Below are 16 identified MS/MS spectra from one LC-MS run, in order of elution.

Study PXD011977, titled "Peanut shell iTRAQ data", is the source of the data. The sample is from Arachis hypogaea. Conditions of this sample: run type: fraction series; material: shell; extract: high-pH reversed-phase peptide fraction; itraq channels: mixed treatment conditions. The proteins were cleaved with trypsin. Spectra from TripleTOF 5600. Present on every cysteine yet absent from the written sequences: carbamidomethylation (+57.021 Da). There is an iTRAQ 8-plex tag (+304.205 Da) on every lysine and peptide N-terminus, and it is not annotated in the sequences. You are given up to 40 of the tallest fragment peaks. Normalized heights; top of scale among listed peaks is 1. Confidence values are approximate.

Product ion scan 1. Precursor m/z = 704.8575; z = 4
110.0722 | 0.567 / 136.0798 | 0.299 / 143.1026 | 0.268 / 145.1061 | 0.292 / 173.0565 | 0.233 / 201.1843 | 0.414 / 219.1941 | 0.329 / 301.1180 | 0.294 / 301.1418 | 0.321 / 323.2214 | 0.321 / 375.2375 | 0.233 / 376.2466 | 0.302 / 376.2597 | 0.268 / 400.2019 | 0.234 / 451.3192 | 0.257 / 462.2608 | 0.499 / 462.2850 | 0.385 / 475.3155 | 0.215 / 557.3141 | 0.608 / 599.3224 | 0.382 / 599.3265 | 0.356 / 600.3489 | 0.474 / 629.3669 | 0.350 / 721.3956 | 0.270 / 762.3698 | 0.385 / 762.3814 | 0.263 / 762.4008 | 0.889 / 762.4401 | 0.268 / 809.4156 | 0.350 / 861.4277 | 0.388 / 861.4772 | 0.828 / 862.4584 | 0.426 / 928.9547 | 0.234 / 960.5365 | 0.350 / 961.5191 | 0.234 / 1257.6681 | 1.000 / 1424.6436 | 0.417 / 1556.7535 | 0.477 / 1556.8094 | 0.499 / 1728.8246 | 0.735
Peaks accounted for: b_11 at 1257.67, b_16 at 1728.82, b_9^2+ at 557.31, imm H at 110.07, y_4 at 462.26, b_14 at 1556.81, b_7-H2O^2+ at 462.29, y_5 at 599.33, y_8 at 960.54, b_1 at 376.25, b_13^2+ at 721.40, y_6 at 762.38, b_17^2+ at 928.95, internal-GD at 173.06, y_3 at 375.24, b_2 at 475.32
Peptide call: AVVRPGGGDSGPSDGDQVVYHSTVR
Estimated probability: 99%
From protein: peptidylprolyl isomerase (Ahy_A01g003269, A0A445ESI2)
Order not shown by the fragments: V3-D9, S10-G11, P12-S13, G15-D16, T23-R25

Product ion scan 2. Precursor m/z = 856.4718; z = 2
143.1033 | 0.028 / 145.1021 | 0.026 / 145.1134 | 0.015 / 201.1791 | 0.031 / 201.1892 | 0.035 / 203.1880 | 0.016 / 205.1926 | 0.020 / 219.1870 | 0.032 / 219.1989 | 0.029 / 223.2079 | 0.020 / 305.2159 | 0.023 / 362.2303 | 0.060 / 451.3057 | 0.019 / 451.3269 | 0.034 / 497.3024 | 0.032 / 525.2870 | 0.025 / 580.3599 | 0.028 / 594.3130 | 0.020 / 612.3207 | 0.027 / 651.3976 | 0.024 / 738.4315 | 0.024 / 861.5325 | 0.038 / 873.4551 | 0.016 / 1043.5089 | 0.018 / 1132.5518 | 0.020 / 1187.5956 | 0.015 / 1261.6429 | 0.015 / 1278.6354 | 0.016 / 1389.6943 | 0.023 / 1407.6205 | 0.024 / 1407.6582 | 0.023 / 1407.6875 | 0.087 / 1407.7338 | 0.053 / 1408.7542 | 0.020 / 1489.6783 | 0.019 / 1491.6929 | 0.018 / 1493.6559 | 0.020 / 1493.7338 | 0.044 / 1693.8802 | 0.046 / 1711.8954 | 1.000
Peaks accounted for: b_1 at 362.23, y_1 at 451.33, a_2 at 497.30, y_2 at 580.36, b_3 at 612.32, b_2 at 525.29, y_4 at 738.43, y_3 at 651.40, y_8^2+ at 594.31, b_8 at 1132.55, b_7-H2O at 1043.51, b_5 at 873.46
Peptide call: GYSFNTSAEK
Estimated probability: 99%
Order not shown by the fragments: F4-N5

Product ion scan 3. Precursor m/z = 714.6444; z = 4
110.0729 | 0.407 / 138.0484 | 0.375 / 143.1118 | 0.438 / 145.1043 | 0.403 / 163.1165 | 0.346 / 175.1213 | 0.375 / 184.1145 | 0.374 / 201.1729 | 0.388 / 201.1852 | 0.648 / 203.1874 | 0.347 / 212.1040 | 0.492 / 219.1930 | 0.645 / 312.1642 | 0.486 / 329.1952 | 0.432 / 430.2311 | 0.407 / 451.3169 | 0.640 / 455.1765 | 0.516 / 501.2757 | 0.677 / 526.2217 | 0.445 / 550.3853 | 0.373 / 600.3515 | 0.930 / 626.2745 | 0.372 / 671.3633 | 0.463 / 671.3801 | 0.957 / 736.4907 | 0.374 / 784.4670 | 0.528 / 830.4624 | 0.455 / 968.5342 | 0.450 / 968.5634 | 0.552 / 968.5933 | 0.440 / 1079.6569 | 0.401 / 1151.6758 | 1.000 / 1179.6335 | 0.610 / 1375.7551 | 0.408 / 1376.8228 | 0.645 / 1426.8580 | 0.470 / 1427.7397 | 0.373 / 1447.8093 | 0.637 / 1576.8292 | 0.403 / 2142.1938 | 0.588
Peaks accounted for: y_7 at 671.38, y_6 at 600.35, y_5 at 501.28, y_12 at 1179.63, y_10 at 968.56, y_8 at 784.47, y_3-NH3 at 312.16, b_11-NH3^2+ at 830.46, y_3 at 329.20, b_4 at 1079.66, y_1 at 175.12
Peptide call: KNEVAPGAAETPNPSLAVATPGR
Estimated probability: 90%
From protein: H15 domain-containing protein (Ahy_B05g075290, A0A444Z0V8)
Order not shown by the fragments: K1-V4, A5-T11, P12-N13, P14-S15, A19-T20, P21-G22

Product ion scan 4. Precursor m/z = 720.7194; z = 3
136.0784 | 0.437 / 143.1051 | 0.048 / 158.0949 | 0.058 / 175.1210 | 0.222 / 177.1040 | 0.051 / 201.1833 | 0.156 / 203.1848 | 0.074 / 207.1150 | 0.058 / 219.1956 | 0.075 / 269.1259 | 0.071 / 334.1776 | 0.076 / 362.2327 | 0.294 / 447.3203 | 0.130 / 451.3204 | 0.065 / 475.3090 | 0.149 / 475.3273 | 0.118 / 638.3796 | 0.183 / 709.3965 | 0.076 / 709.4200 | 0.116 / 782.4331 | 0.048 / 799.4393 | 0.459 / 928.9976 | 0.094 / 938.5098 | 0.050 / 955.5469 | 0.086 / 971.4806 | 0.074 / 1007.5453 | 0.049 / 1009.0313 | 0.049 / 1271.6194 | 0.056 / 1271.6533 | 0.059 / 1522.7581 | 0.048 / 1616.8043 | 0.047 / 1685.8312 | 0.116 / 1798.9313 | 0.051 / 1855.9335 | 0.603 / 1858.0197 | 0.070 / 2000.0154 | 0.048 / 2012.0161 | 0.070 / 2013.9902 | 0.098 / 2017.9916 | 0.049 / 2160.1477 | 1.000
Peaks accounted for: parent at 2160.15, y_7 at 799.44, imm Y at 136.08, b_1 at 362.23, y_1 at 175.12, b_3 at 638.38, a_2 at 447.32, b_2 at 475.33, b_4 at 709.42, y_14 at 1685.83, y_8 at 955.55, y_11-NH3 at 1271.65, y_1-NH3 at 158.09, y_15 at 1798.93, y_8-NH3 at 938.51, y_13 at 1522.76
Peptide call: GIYAYGFERPSAIQQR
Estimated probability: 90%
Order not shown by the fragments: Y5-E8, P10-Q15

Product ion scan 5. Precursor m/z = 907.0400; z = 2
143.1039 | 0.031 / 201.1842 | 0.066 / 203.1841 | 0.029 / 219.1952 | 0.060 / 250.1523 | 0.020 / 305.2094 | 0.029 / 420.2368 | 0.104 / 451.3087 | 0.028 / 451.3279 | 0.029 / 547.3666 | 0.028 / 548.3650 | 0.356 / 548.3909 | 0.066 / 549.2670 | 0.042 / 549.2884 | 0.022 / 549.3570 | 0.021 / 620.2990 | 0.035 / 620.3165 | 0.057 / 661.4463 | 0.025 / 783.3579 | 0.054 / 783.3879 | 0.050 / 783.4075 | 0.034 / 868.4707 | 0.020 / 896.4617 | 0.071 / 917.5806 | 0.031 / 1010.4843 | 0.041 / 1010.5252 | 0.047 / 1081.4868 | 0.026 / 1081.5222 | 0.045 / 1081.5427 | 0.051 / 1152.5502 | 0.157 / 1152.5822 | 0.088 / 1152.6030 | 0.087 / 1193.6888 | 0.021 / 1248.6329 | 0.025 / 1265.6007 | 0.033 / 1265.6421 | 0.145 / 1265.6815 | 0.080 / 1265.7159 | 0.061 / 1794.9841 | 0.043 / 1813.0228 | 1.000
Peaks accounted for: parent at 1813.02, y_2 at 548.37, b_1 at 420.24, b_8 at 1152.58, b_9 at 1265.68, b_5 at 896.46, b_3 at 620.32, b_7 at 1081.54, b_4 at 783.39, b_6 at 1010.53, y_6 at 917.58, whole tag at 305.21, b_9-NH3 at 1248.63, y_3 at 661.45, b_2 at 549.29, a_5 at 868.47
Peptide call: DEAYLNAAIPK
Estimated probability: 99%
From protein: threonine--tRNA ligase (Ahy_B05g078269, A0A444Z6Q5)
Order not shown by the fragments: P10-K11

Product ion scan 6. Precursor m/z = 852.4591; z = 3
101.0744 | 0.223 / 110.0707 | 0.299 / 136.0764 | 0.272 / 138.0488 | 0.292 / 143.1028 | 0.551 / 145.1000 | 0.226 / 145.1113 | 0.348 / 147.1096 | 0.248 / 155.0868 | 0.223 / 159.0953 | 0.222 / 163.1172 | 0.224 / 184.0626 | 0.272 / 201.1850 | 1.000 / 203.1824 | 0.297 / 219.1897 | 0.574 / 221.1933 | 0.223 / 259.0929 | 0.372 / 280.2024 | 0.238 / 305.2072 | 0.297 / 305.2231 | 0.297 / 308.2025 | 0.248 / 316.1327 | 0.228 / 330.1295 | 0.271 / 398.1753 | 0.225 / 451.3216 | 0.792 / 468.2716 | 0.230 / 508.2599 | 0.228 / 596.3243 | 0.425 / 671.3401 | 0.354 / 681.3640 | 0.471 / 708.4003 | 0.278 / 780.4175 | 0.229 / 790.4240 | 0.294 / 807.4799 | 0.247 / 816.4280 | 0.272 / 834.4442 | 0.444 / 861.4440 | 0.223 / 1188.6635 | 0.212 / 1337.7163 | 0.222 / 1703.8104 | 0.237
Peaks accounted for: y_1 at 451.32, b_4 at 834.44, b_2 at 596.32, b_9-H2O^2+ at 671.34, imm H at 110.07, b_4-H2O at 816.43, imm Y at 136.08, y_4 at 807.48, b_1 at 468.27, y_12^2+ at 861.44
Peptide call: YQHTPPIMSMEEVEQK
Estimated probability: 90%
Order not shown by the fragments: H3-T4, P5-E12, V13-Q15

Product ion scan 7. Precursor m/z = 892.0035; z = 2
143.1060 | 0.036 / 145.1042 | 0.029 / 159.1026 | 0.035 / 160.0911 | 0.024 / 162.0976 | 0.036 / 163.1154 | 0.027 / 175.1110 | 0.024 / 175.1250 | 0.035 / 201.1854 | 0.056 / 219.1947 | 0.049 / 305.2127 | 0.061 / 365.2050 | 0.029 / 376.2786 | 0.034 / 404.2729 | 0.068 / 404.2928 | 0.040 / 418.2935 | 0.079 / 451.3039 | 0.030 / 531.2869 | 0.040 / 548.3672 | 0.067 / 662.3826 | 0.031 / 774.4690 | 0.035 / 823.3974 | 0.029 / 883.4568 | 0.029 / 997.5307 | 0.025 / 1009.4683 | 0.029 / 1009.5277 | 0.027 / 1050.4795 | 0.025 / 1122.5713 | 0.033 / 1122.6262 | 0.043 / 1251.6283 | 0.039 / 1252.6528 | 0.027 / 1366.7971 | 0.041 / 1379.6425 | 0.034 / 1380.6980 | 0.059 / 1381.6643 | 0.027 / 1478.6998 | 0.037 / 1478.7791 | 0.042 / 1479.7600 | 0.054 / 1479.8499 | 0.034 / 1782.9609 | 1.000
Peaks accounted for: parent at 1782.96, whole tag at 305.21, y_4 at 531.29, y_10 at 1251.63, b_4 at 774.47, y_9 at 1122.57, y_6 at 823.40, parent-NH3^2+ at 883.46, b_8 at 1252.65
Peptide call: VQELSVYEINER
Estimated probability: 90%
Order not shown by the fragments: V1-Q2, S5-V6, Y7-E8, I9-R12

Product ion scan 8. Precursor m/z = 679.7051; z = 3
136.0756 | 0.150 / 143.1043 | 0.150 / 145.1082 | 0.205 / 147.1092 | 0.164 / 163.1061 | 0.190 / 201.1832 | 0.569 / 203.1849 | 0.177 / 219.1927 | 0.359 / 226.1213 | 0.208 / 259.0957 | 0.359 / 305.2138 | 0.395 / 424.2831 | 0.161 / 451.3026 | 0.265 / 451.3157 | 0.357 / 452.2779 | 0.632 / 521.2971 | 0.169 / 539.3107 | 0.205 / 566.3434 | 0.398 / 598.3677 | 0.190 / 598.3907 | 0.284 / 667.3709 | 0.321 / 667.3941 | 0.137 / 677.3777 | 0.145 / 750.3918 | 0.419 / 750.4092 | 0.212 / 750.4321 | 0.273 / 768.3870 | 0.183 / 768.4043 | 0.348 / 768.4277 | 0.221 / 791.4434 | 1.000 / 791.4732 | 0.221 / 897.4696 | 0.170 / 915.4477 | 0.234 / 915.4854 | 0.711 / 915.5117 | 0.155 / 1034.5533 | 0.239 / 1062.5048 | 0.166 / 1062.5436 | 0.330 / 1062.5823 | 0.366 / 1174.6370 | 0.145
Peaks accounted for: y_4 at 791.44, b_5 at 915.49, b_1 at 452.28, y_2 at 566.34, whole tag at 305.21, y_1 at 451.32, b_6 at 1062.54, b_3 at 667.37, a_6 at 1034.55, b_4 at 768.43, b_4-H2O at 750.41, b_2 at 539.31, b_5-H2O at 897.47, b_2-H2O at 521.30, a_1 at 424.28, y_3-NH3 at 677.38
Peptide call: FSQTFFLAPQDK
Estimated probability: 99%
From protein: Ras GTPase-activating protein-binding protein (Ahy_B01g056636, A0A445AZ83)
Order not shown by the fragments: L7-A8, P9-Q10

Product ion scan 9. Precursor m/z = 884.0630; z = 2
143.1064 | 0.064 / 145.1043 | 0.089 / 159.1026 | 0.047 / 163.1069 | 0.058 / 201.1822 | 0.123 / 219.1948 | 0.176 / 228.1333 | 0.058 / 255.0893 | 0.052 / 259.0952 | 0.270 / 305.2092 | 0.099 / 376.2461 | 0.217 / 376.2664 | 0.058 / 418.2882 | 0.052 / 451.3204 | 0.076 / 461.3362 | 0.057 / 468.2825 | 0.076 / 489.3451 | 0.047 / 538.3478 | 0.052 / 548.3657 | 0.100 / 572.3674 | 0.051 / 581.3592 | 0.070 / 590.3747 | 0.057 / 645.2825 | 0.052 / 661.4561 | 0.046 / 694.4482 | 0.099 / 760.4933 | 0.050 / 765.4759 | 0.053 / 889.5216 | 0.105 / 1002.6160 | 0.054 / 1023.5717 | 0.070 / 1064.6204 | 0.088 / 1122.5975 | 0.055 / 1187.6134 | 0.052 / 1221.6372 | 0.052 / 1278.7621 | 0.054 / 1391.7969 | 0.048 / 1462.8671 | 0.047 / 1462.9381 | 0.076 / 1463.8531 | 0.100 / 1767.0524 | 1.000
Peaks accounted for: b_1 at 376.25, b_6 at 889.52, whole tag at 305.21, y_7 at 1064.62, y_1 at 451.32, a_2 at 461.34, b_3 at 590.37, b_7 at 1002.62, y_9 at 1278.76, y_4 at 765.48, y_2 at 538.35, b_3-H2O at 572.37, b_5 at 760.49
Peptide call: AITLGEILNSK
Estimated probability: 99%
Order not shown by the fragments: L8-N9

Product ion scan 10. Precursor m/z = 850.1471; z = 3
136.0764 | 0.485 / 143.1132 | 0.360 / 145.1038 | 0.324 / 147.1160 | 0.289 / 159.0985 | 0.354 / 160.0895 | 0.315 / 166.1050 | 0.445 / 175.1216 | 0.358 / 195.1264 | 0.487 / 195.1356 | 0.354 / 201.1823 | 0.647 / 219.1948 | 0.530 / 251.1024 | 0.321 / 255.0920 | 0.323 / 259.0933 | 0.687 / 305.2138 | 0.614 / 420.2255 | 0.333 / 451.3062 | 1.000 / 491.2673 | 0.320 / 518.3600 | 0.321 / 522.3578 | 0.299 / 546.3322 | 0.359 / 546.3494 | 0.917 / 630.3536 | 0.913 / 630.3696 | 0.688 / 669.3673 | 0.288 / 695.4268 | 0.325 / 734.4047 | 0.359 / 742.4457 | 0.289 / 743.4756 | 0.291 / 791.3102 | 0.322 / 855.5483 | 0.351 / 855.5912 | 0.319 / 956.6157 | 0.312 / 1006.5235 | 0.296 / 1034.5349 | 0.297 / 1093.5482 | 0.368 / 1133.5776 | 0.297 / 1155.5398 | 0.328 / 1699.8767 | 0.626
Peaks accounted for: b_3 at 546.35, y_6 at 630.35, whole tag at 305.21, imm Y at 136.08, y_1 at 175.12, b_6 at 855.55, y_4 at 420.23, a_3 at 518.36, y_3^2+ at 160.09
Peptide call: AGIPVLVYSGDQDSVIPLTGSR
Estimated probability: 90%
Order not shown by the fragments: A1-I3, P4-L6, V7-I16, P17-L18, G20-S21

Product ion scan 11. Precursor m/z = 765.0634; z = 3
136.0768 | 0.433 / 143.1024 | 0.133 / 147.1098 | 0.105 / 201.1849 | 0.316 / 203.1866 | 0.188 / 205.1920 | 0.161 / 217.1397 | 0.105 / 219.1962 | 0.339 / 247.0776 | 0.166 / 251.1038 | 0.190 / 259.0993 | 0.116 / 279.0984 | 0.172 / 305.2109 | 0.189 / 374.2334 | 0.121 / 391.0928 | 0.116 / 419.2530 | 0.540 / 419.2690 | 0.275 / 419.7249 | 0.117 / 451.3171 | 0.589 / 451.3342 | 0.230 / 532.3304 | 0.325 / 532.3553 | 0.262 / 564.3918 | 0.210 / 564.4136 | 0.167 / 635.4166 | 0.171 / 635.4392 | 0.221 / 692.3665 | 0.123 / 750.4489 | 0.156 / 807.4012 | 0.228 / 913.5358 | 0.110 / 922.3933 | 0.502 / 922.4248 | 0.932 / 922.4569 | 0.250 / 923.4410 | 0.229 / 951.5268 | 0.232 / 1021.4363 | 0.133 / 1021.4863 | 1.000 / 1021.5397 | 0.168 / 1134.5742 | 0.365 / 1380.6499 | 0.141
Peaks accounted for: b_6 at 1021.49, b_5 at 922.42, y_1 at 451.32, b_1 at 419.25, imm Y at 136.08, b_7 at 1134.57, b_2 at 532.33, b_4 at 807.40, y_3 at 635.44, y_2 at 564.39, internal-DY-CO at 251.10, whole tag at 305.21, internal-DY at 279.10, b_9 at 1380.65, b_3 at 692.37, internal-CDD at 391.09, y_5 at 913.54
Peptide call: NICDDVLMDYDALK
Estimated probability: 99%
From protein: NADH dehydrogenase [ubiquinone] flavoprotein 1, mitochondrial (DS421_19g659390, A0A6B9VDM5)
Order not shown by the fragments: M8-D9, Y10-D11

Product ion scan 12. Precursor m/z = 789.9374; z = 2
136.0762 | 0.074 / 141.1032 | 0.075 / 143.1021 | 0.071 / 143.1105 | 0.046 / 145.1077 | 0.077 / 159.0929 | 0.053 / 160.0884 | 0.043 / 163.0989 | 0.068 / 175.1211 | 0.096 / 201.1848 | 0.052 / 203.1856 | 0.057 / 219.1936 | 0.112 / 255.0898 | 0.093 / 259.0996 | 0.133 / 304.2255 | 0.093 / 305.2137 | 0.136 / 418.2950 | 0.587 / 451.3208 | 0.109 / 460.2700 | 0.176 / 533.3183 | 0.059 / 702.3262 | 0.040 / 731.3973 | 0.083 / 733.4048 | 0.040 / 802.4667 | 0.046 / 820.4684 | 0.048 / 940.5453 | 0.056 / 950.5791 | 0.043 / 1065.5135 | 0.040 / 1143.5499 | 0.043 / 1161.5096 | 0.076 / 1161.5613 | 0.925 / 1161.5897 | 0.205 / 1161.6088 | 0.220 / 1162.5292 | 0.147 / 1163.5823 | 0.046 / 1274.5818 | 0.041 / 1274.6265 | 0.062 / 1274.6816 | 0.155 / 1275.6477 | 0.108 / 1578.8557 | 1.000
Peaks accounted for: y_10 at 1161.56, b_1 at 418.30, y_3 at 460.27, whole tag at 305.21, y_1 at 175.12, y_6 at 731.40, imm W at 159.09, y_10-H2O at 1143.55
Peptide call: LPGFEVGDWVR
Estimated probability: 90%
Order not shown by the fragments: P2-E5, V6-D8, W9-V10

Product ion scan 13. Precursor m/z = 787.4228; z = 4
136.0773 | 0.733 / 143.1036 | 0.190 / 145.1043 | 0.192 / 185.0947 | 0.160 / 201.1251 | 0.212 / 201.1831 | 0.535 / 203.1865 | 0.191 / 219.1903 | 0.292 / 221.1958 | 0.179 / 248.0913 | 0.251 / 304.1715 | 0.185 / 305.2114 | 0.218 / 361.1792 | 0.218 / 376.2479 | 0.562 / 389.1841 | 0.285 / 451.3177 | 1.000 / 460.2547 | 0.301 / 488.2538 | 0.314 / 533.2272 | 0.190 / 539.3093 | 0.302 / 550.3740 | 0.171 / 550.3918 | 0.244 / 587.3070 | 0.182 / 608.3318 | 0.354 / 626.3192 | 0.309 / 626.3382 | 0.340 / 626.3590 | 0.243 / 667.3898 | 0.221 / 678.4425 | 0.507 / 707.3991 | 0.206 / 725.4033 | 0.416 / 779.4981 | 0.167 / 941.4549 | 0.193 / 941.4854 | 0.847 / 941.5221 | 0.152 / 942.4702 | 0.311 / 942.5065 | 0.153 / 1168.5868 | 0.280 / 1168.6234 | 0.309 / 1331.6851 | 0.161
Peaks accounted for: y_1 at 451.32, b_6 at 941.49, imm Y at 136.08, b_1 at 376.25, y_4 at 678.44, b_4 at 725.40, b_3-H2O at 608.33, b_3 at 626.34, b_8 at 1168.62, b_2 at 539.31, internal-PSFG at 389.18, y_2 at 550.39, whole tag at 305.21, b_4-H2O at 707.40, y_5 at 779.50, b_9 at 1331.69
Peptide call: AYSVTDLNYPSFGVVFESSTGAVK
Estimated probability: 90%
Order not shown by the fragments: T5-D6, L7-N8, P10-S19, G21-A22

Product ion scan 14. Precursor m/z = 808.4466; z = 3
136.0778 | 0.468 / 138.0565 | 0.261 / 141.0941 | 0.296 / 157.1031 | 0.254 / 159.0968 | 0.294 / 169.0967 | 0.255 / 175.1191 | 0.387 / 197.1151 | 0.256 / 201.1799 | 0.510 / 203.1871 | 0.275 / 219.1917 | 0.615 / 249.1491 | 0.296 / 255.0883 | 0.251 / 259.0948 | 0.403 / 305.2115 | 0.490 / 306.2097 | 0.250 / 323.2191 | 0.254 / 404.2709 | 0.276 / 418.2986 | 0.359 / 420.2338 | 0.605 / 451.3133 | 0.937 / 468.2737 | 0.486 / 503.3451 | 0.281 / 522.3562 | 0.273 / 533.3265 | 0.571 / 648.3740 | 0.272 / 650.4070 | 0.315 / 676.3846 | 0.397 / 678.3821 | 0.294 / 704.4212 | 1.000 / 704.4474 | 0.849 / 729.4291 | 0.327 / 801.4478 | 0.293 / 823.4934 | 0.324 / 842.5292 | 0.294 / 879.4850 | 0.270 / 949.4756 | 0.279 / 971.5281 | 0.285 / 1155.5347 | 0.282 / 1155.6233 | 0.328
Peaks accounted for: y_1 at 451.31, b_1 at 420.23, b_2 at 533.33, whole tag at 305.21, b_5 at 842.53, y_2 at 522.36
Peptide call: DLPVLEVELDVDEMAK
Estimated probability: 90%
Order not shown by the fragments: P3-L5, E6-M14

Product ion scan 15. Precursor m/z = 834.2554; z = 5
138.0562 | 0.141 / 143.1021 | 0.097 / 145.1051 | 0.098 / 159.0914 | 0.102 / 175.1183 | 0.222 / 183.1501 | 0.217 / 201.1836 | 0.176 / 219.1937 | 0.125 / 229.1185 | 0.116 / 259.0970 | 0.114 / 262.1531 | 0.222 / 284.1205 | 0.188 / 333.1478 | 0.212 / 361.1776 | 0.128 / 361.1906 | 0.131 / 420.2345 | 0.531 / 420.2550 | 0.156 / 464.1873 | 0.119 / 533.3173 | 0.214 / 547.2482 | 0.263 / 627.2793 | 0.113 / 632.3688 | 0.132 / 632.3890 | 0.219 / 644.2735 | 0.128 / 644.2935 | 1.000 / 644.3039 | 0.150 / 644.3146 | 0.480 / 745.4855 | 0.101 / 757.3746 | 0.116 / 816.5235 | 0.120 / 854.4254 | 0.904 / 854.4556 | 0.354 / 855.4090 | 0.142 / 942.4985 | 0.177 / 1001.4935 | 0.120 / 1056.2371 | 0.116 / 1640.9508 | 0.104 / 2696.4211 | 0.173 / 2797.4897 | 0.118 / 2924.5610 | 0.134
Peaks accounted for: y_8 at 854.43, b_1 at 420.23, y_5 at 547.25, y_1 at 175.12, b_3 at 632.39, b_2 at 533.32, internal-PGE at 284.12, b_24^3+ at 942.50, b_23 at 2696.42, y_6 at 644.30, b_25 at 2924.56, y_3 at 361.18, b_5 at 816.52, y_9 at 1001.49, b_27^3+ at 1056.24, internal-DL at 229.12, y_7 at 757.37, y_6-NH3 at 627.28, b_13 at 1640.95, b_4 at 745.49
Peptide call: DIVLALATNRPGDLDSAVADRIDEVLEFPLPGEGER
Estimated probability: 90%
Order not shown by the fragments: L6-D13, L14-D23, L26-E27, G32-E33, G34-E35

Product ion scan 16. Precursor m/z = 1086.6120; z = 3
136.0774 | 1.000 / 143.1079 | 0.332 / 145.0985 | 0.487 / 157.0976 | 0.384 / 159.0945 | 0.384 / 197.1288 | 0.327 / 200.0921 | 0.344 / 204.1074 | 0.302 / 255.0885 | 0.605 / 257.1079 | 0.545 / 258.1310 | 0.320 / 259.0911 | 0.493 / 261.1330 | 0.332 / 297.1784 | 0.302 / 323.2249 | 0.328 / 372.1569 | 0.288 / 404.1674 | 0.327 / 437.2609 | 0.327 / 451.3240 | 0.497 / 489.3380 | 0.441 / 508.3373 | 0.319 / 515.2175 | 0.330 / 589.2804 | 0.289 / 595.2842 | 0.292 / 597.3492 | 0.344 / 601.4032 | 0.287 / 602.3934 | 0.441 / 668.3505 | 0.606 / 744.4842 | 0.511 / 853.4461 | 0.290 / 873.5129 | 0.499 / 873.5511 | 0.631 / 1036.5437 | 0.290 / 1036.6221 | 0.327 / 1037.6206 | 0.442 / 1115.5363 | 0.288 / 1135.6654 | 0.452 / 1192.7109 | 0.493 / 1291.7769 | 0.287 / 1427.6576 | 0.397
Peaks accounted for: imm Y at 136.08, b_6 at 873.55, b_5 at 744.48, y_1 at 451.32, b_9 at 1192.71, b_8 at 1135.67, b_2 at 489.34, b_7 at 1036.62, b_10 at 1291.78
Peptide call: ALIAAEYVGVQVELAPNFEMGVSNK
Estimated probability: 90%
Order not shown by the fragments: A1-L2, I3-A5, Q11-N24